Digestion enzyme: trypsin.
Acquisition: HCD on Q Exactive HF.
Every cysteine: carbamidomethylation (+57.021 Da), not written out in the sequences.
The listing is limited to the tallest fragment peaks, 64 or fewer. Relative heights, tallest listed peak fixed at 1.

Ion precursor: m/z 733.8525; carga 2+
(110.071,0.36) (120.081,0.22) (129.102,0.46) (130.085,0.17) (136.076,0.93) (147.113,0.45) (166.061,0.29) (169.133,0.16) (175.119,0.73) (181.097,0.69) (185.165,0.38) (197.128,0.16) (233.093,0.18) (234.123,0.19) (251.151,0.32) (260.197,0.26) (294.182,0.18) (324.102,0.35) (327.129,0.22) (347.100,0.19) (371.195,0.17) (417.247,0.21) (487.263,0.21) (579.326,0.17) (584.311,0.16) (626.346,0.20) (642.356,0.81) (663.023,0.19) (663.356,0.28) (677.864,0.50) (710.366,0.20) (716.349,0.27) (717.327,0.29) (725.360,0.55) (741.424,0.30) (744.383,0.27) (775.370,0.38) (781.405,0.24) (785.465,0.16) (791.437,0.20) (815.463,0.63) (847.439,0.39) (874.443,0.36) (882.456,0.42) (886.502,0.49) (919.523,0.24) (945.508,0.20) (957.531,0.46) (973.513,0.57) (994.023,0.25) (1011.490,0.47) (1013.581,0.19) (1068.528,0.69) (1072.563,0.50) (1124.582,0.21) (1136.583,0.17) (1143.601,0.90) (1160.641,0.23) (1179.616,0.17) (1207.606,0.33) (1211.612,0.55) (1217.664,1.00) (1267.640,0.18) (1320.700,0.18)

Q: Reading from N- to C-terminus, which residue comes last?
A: Arginine, R.

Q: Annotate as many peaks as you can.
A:
y_1 +R: 175.119
y_3 +LE: 417.247
y_7: 815.463
y_8 +A: 886.502
y_9 +A: 957.531
y_10 +D: 1072.563
y_11 +A: 1143.601
b_2 +YC: 324.102
y_6-NH3: 741.424
internal CAD: 347.100
immonium Y: 136.076

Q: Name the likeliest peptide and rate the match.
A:
1. YCADAAGLLDLER (confidence 0.99)
Probably mixed in: QQSLETAMSFVAR (2+), giving y_5 579.326, y_6 710.366, y_7 781.405, y_8 882.456, y_9 1011.490, y_10 1124.582, y_11 1211.612